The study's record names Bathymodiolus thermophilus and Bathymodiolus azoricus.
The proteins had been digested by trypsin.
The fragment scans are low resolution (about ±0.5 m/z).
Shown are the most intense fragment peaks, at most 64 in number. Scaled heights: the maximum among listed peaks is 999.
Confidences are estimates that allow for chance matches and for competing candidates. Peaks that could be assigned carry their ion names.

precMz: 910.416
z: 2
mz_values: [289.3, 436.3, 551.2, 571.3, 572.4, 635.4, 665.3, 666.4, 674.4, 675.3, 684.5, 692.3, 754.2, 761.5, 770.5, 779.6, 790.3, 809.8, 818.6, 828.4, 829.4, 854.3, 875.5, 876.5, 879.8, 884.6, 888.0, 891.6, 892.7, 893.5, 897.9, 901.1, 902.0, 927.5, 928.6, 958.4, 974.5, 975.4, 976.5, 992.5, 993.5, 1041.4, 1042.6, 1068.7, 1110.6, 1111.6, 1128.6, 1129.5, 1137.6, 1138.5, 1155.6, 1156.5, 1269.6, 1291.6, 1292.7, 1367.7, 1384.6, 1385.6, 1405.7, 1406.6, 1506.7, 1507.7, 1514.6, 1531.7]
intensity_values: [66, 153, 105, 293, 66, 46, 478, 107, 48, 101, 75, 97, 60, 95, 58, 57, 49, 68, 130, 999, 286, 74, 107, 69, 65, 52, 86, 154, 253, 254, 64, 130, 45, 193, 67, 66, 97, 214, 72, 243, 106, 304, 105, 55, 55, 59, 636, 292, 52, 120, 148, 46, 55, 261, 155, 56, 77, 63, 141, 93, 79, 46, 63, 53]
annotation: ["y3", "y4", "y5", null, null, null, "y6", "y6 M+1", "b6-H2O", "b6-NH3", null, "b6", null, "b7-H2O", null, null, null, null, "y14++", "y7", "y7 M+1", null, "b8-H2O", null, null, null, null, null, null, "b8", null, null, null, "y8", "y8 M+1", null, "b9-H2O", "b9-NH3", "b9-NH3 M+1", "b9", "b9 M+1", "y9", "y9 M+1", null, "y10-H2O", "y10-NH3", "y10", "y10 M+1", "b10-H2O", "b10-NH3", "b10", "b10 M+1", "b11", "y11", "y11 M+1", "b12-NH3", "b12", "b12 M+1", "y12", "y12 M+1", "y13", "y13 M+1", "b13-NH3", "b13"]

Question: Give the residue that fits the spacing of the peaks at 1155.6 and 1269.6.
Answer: The spacing comes out at 114.0. That corresponds to asparagine (N), residue mass 114.0.

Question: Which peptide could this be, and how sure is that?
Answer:
* IAETNYSNVYNDFGGR	0.99

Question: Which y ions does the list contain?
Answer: y3, y4, y5, y6, y7, y8, y9, y10, y11, y12, y13 and y14.

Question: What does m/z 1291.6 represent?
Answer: The peak at m/z 1291.6 is assigned to y11, which represents the last 11 residues (YSNVYNDFGGR), charge 1+.

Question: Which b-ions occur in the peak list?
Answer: b6, b8, b9, b10, b11, b12 and b13.